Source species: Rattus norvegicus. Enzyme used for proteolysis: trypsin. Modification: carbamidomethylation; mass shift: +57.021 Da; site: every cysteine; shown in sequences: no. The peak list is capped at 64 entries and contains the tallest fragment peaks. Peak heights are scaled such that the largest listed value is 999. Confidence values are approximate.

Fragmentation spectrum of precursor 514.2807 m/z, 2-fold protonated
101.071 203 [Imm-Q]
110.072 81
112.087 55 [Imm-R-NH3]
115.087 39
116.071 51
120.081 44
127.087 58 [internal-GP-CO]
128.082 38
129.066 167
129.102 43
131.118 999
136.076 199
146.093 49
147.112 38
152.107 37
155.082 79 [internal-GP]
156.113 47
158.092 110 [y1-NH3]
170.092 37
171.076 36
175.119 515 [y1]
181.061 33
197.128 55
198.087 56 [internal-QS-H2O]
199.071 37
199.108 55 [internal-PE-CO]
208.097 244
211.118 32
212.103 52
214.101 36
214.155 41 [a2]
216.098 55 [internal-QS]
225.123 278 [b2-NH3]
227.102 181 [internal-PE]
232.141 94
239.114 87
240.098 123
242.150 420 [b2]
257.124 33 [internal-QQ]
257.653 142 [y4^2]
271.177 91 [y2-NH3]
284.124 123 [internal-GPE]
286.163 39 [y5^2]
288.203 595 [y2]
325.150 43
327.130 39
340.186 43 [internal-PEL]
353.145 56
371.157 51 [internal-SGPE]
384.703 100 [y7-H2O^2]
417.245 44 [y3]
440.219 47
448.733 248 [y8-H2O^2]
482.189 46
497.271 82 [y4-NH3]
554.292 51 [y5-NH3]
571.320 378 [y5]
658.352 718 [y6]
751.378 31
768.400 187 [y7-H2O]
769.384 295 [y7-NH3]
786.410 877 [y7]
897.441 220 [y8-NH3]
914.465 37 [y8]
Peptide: LQQSGPELR
Reliability: confident
Modified residues: none
Chemical formula: C43H74N14O15
Calculated monoisotopic mass: 1026.5458 Da
Precursor mass error: +1.0 ppm
Explained intensity: 69%
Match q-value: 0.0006
Stretches of unproven order: none